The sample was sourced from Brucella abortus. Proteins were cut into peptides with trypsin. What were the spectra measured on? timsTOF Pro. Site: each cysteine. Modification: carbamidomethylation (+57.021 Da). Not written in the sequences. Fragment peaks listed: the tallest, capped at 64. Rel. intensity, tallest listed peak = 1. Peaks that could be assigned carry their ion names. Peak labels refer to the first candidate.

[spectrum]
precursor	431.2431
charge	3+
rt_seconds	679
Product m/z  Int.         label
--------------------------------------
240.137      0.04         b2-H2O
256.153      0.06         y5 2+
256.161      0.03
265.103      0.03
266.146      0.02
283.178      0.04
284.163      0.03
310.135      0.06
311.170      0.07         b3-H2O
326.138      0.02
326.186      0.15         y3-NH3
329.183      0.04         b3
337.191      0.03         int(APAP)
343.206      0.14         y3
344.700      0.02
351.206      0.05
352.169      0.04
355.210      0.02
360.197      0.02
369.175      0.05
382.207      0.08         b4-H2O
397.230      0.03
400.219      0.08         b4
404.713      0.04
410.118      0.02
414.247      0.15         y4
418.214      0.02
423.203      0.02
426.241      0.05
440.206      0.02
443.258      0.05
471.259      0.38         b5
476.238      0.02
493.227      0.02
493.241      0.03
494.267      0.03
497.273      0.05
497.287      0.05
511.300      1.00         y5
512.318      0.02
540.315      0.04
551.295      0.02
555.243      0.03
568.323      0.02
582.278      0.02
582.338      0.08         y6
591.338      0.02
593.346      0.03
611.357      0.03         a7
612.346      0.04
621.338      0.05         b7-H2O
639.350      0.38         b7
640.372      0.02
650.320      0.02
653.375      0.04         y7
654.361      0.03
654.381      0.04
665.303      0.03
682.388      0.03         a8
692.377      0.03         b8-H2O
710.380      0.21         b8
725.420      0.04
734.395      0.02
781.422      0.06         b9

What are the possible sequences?
* KEAAAPAAAPAPAR	99%

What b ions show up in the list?
b3, b4, b5, b7, b8 and b9.

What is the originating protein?
Acetyltransferase component of pyruvate dehydrogenase complex (aceF, Q57D12), residues 111 to 124.